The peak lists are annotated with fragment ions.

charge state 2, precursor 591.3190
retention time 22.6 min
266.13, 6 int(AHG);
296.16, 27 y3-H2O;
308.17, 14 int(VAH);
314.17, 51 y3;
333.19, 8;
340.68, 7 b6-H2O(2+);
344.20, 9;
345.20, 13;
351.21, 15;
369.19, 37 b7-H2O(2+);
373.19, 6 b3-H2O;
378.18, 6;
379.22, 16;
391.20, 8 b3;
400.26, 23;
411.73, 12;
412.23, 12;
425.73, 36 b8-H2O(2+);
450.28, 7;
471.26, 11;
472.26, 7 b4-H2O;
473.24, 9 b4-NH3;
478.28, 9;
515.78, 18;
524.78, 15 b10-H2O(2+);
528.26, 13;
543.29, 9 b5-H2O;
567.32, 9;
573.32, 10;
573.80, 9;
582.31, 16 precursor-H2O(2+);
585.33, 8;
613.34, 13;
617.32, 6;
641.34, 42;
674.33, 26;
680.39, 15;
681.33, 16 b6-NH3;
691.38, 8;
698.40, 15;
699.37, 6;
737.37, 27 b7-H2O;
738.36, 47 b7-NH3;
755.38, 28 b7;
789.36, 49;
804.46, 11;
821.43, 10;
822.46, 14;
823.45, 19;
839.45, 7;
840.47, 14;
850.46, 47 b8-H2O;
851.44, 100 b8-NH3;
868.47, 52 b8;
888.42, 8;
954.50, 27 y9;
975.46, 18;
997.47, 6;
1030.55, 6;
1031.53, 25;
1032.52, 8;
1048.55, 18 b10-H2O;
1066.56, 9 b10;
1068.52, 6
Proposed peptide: QVYVAHGIPTP, 99%
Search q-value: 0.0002
Protein: D-alanine--D-alanine ligase (ddl, Q1D0T3)
Protein's organism: Myxococcus xanthus
Measured neutral mass: 1180.623 Da
Specificity: one end was not made by the enzyme

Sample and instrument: Sample: Myxococcus xanthus DK 1622. Recorded for this sample: strain: DK1622 background; material: cells. Enzyme used for proteolysis: trypsin. Recorded with HCD fragmentation (instrument: Orbitrap Exploris 480).